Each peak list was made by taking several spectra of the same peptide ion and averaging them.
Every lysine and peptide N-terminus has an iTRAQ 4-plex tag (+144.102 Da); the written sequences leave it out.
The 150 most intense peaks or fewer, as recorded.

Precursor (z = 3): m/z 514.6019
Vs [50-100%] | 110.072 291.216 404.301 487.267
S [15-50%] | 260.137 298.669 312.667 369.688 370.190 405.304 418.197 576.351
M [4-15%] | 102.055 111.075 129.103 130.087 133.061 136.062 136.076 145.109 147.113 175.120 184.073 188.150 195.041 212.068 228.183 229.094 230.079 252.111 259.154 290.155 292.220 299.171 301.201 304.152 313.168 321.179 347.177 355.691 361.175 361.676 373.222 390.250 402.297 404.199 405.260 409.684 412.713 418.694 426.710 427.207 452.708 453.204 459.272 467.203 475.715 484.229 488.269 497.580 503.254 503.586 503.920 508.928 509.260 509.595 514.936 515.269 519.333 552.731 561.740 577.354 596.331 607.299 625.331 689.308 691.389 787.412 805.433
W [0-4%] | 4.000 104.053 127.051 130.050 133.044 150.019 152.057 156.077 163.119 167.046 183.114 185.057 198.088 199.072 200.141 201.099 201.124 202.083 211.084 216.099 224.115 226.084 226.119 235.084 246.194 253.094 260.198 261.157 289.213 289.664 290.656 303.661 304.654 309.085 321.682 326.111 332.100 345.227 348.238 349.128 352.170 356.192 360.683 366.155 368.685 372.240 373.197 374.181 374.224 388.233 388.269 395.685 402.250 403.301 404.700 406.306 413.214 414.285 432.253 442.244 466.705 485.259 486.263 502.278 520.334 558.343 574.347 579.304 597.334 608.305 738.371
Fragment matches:
* 291.216 = y1
* 404.301 = y2
* 519.333 = y3
* 576.351 = y4
* 260.137 = b1
* 373.222 = b2
* 487.267 = b3
* 312.667 = b4++
* 738.371 = b5
* 369.688 = b5++
* 426.710 = b6++
* 558.343 = y4-H2O
* 787.412 = y6-NH3
* 607.299 = b4-NH3
* 303.661 = b4-H2O++
* 304.152 = b4-NH3++
* 360.683 = b5-H2O++
* 361.175 = b5-NH3++
* 418.197 = b6-NH3++
* 345.227 = a2
* 459.272 = a3
* 508.928 = precursor-NH3+++
* 201.099 = NN-CO internal
* 224.115 = NH-CO internal
* 229.094 = NN internal
* 252.111 = NH internal
* 366.155 = NHN internal
* 110.072 = Imm-H
* 145.109 = whole tag
* 111.075 = Imm-H 13C
* 292.220 = y1 13C
* 304.654 = b4-NH3++ 13C
* 313.168 = b4++ 13C
* 361.676 = b5-NH3++ 13C
* 370.190 = b5++ 13C
* 374.224 = b2 13C
* 405.304 = y2 13C
* 406.306 = y2 13C2
* 418.694 = b6-NH3++ 13C
* 427.207 = b6++ 13C
* 488.269 = b3 13C
* 509.260 = precursor-NH3+++ 13C
* 509.595 = precursor-NH3+++ 13C2
* 520.334 = y3 13C
* 577.354 = y4 13C
* 608.305 = b4-NH3 13C
Sequences that fit: {"DLNHNNNGDIK": 0.99}
Chemical formula: C58[13C]6H104N20[15N]2O22
Monoisotopic mass: 1540.7838 Da
Explained intensity: 62%
Bond coverage: 10 of 10

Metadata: Taxon: Plasmodium falciparum. Acquired with HCD fragmentation.